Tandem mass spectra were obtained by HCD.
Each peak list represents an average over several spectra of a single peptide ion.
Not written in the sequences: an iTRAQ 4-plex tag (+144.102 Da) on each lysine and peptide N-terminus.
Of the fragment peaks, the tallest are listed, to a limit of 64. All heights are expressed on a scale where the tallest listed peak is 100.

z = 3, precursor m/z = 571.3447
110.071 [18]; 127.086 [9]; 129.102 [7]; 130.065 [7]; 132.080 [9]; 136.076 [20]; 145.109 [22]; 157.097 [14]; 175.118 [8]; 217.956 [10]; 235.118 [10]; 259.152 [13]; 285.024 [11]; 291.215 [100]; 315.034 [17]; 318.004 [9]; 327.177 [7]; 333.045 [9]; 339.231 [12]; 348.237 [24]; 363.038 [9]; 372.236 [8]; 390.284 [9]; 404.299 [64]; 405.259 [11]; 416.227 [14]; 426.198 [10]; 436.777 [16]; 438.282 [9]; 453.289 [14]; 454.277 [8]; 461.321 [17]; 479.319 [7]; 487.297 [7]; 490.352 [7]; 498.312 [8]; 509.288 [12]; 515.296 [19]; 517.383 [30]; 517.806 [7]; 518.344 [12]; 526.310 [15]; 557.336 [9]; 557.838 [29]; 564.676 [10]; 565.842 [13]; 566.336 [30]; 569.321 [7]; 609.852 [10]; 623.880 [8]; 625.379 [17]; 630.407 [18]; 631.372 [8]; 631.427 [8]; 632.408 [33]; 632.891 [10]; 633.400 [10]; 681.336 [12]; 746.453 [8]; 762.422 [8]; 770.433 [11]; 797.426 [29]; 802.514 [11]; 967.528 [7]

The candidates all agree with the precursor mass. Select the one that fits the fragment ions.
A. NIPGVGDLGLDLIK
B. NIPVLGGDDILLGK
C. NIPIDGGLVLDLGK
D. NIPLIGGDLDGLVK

Option: A; peptide: NIPGVGDLGLDLIK. b and y ions matched to peaks: 11 for A, 6 for B, 6 for C and 6 for D.

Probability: 99%
Marked peaks:
y1: 291.215
y2: 404.299
y4: 632.408
y3: 517.383
b7: 797.426
intact tag: 145.109
b5: 625.379
b4: 526.310
b1: 259.152
b4-NH3: 509.288
y6: 802.514
internal PGVGD: 426.198
b2: 372.236
a4: 498.312
b9: 967.528